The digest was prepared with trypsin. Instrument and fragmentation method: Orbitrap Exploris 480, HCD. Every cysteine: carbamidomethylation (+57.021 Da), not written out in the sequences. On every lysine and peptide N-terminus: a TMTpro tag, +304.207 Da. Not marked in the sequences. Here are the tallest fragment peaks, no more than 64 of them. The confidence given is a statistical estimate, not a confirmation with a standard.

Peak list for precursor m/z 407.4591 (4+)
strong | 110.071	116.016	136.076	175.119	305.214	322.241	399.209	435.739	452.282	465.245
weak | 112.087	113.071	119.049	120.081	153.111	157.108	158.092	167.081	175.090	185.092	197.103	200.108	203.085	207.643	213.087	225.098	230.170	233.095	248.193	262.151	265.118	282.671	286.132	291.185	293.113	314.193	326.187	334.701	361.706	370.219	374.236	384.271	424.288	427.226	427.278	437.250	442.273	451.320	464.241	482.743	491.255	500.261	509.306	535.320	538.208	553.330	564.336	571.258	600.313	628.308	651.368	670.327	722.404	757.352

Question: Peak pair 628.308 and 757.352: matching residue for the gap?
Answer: Gap 129.044: glutamate (E), residue mass 129.043.

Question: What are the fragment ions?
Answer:
* 175.119 = y1 +R
* 291.185 = y4++ +HLR
* 334.701 = y5++ +S
* 370.219 = y6++ +A
* 435.739 = y7++ +M
* 500.261 = y8++ +E
* 465.245 = b1 +C
* 628.308 = b2 +Y
* 757.352 = b3 +E
* 157.108 = y1-H2O
* 158.092 = y1-NH3
* 314.193 = y2-NH3
* 427.278 = y3-NH3
* 564.336 = y4-NH3
* 282.671 = y4-NH3++
* 651.368 = y5-NH3
* 326.187 = y5-NH3++
* 722.404 = y6-NH3
* 361.706 = y6-NH3++
* 427.226 = y7-NH3++
* 491.255 = y8-H2O++
* 437.250 = a1
* 600.313 = a2
* 175.090 = internal MA-CO
* 197.103 = internal SH-CO
* 203.085 = internal MA
* 225.098 = internal SH
* 265.118 = internal YE-CO
* 293.113 = internal YE
* 110.071 = imm(H)
* 112.087 = imm(R-NH3)
* 136.076 = imm(Y)
* 305.214 = tag ion

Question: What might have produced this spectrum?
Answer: CYEMASHLRR
Confidence in the match: high, 99%

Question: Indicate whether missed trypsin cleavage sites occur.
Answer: After R9; 1 in total.